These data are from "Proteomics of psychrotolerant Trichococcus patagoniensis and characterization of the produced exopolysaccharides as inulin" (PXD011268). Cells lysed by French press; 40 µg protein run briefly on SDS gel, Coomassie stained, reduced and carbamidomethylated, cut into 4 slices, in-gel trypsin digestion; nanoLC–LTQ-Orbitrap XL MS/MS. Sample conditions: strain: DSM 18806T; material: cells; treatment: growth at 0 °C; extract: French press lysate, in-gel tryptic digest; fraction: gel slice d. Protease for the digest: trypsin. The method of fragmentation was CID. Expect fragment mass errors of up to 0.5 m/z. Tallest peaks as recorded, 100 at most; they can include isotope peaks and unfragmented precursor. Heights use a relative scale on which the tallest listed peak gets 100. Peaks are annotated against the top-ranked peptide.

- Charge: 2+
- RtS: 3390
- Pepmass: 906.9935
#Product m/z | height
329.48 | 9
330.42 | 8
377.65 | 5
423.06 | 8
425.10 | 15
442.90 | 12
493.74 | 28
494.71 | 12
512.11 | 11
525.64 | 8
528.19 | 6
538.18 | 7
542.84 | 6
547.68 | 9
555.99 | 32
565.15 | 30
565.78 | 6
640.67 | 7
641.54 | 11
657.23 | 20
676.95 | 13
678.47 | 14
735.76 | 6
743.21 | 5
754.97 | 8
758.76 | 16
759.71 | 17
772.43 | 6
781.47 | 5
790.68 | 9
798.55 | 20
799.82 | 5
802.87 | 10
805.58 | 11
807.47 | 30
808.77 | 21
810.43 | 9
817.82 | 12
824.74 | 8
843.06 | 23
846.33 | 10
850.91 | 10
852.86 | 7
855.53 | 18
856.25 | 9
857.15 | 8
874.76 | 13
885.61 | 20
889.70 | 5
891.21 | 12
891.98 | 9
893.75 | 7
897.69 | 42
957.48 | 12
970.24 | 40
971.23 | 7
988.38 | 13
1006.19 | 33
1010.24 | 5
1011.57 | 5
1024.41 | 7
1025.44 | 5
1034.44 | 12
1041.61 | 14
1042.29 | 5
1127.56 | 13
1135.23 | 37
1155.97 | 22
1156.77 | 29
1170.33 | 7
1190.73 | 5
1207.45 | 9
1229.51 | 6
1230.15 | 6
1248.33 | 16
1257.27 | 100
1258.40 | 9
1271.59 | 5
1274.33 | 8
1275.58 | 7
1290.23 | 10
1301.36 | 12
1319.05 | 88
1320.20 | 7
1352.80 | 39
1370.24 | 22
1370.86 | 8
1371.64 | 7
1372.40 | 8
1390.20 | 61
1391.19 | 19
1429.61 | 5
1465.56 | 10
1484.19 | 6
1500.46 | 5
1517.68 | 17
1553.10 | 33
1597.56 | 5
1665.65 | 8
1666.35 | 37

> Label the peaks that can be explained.
  423.06 y3 +YIK
  565.15 y5 +AA
  807.47 y7 +EI
  970.24 y8 +Y
  1257.27 y11 +TDA
  1370.24 y12 +L
  442.90 b4
  555.99 b5 +L
  657.23 b6 +T
  843.06 b8 +DA
  1006.19 b9 +Y
  1135.23 b10 +E
  1248.33 b11 +I
  1465.56 y13-H2O
  425.10 b4-H2O
  538.18 b5-H2O
  1301.36 b12-H2O
  1372.40 b13-H2O
  528.19 a5
  897.69 p-H2O 2+
  971.23 y8 isotope
  1258.40 y11 isotope

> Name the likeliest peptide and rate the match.
SELLLTDAYEIAAYIK
Est. probability: 99%
Lower-ranked matches: n/a

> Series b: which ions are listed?
b4, b5, b6, b8, b9, b10 and b11.